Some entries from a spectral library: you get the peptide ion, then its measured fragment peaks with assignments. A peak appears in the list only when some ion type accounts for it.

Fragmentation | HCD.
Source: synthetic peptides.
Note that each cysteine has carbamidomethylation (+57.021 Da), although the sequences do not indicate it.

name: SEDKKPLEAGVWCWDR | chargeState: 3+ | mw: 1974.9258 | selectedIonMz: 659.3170
# MZ;INTENSITY;ion
159.09;40;imm. W
175.12;43;y1
183.15;11;int PL-CO
189.09;40;a2
211.14;10;int PL
217.08;25;b2
244.13;13;int DK
332.11;9;b3
347.12;9;int WC
411.67;8;y5²⁺
476.23;26;y3
636.26;62;y4
822.33;100;y5
978.43;32;y7
1049.46;18;y8
1178.50;11;y9
Confidence: very strong, 99%

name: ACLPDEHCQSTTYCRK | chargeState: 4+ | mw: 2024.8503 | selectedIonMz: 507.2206
# MZ;INTENSITY;ion
129.10;5;y1-H2O
204.08;9;a2
213.09;3;int PD
232.08;31;b2
246.13;14;int CL-CO
274.12;3;int CL
345.16;3;b3
463.25;4;y3
490.55;4;y11³⁺
528.89;3;y12³⁺
561.24;100;y13³⁺
593.26;3;y9-H2O²⁺
598.94;32;y14³⁺
602.27;6;y9²⁺
626.31;7;y4
670.79;6;y10²⁺
727.36;8;y5
735.32;8;y11²⁺
792.83;13;y12²⁺
828.41;4;y6
841.36;33;y13²⁺
915.43;3;y7
Confidence: very strong, 99%

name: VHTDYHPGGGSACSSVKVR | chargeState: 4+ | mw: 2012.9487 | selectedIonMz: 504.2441
# MZ;INTENSITY;ion
110.07;6;imm. H
209.14;5;a2
237.13;33;b2
301.13;6;int YH
377.17;7;b6²⁺
402.28;7;y3
421.21;100;y13³⁺
453.21;9;b4
466.90;4;y14³⁺
479.48;62;y18⁴⁺
479.73;56;y18⁴⁺ iso1
499.74;80;precursor-H2O⁴⁺
499.99;85;precursor-NH3⁴⁺
501.35;5;y4
517.20;7;int HTDY
521.26;23;y15³⁺
554.28;5;y11²⁺
559.60;6;y16³⁺
581.26;4;b12-H2O²⁺
582.79;19;y12²⁺
588.38;5;y5
590.26;4;b12²⁺
593.28;93;y17³⁺
616.27;6;b5
631.32;57;y13²⁺
638.96;5;y18³⁺
675.41;8;y6
725.33;5;a6
735.32;6;b6-H2O
753.33;18;b6
Confidence: very strong, 99%

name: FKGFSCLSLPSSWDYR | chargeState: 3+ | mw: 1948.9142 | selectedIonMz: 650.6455
# MZ;INTENSITY;ion
120.08;19;imm. F
136.08;8;imm. Y
157.10;5;int PS-CO
175.12;10;y1
185.09;5;int PS
201.12;5;int LS
338.18;25;y2
453.21;5;y3
455.71;43;y7²⁺
464.23;4;b8²⁺
567.30;4;b5
573.23;8;int PSSWD
726.32;15;y5
813.35;23;y6
892.39;9;y7-H2O
909.43;15;b8-H2O
910.41;100;y7
927.44;19;b8
1023.48;5;y8
1040.52;19;b9
1110.53;5;y9
Confidence: very strong, 99%